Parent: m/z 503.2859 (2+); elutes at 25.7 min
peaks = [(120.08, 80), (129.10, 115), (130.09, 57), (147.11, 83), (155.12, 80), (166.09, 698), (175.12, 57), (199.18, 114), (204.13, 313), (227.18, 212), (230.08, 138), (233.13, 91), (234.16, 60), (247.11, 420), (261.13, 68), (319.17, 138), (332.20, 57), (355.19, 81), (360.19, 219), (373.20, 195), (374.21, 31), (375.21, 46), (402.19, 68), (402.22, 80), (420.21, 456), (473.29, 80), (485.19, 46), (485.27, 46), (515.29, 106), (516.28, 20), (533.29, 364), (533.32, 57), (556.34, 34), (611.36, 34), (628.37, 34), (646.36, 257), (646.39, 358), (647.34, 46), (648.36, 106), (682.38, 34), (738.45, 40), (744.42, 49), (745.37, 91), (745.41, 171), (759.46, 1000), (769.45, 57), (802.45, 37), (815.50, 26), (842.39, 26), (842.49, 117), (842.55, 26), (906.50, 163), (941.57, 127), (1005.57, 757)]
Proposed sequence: VM(ox)ILITDGK
Estimated confidence: 99%
Lower-ranked matches: nothing close
Modified residues: oxidation on M2
Elemental formula: C44H80N10O14S
Cleavages seen: 8 of 8
Protein: Collagen alpha-1(XII) chain (Col12a1, Q60847)
Position in protein: 544-552
Measured neutral mass: 1004.557 Da
Order not shown by the fragments: none
Labelled peaks: 129.10 y1-H2O, 130.09 y1-NH3, 147.11 y1, 199.18 internal IL-CO, 204.13 y2, 227.18 internal IL, 233.13 internal M(ox)I-CO, 247.11 b2, 261.13 internal M(ox)I, 319.17 y3, 332.20 a3, 360.19 b3, 374.21 internal M(ox)IL, 402.19 y4-H2O, 420.21 y4, 473.29 b4, 515.29 y5-H2O, 516.28 y5-NH3, 533.29 y5, 628.37 y6-H2O, 646.39 y6, 759.46 y7, 802.45 b7, 906.50 y8, 1005.57 precursor

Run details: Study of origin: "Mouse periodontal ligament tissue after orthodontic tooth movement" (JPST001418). Biological source: Mus musculus. Sample details: strain: C57BL/6J; material: periodontal ligament, distal side (tension); treatment: none (contralateral control molar); time: 14 days. Proteolysis was carried out with trypsin. Mass spectrometer used: TripleTOF 5600.